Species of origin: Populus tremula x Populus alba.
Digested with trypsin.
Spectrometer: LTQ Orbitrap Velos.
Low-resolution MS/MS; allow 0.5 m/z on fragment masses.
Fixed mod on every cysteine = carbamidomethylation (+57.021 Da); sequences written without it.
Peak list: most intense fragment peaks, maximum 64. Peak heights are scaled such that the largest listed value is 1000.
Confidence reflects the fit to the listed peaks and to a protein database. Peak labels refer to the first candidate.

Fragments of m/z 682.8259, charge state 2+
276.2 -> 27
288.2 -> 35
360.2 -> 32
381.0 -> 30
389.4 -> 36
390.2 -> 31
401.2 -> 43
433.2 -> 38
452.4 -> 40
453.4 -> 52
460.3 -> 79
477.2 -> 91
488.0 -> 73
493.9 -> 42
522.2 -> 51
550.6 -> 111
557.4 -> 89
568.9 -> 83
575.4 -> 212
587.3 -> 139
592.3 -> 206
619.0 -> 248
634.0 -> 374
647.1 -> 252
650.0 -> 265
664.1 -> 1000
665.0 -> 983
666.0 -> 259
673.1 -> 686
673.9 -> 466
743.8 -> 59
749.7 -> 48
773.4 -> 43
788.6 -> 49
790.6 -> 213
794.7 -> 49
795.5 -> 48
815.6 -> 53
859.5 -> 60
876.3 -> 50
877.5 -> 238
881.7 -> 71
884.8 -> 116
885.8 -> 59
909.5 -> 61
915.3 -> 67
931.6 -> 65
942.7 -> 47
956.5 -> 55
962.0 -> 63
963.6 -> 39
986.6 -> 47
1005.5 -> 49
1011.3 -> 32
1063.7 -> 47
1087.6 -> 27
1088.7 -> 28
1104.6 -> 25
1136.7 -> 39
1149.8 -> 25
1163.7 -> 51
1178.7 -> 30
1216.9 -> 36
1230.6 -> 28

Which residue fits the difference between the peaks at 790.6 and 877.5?
The separation is 86.9, consistent with serine (S) at residue mass 87.0.

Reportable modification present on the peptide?
No, nothing to report.

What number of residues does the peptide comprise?
13 residues.

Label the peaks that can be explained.
y5 = 477.2 | y6 +D = 592.3 | y8 +VV = 790.6 | y9 +S = 877.5 | y11 +DW = 1178.7 | b5 = 575.4 | y9-18 = 859.5 | b5-18 = 557.4

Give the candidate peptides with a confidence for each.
{"VSDWSVVDSGSAR": "99%"}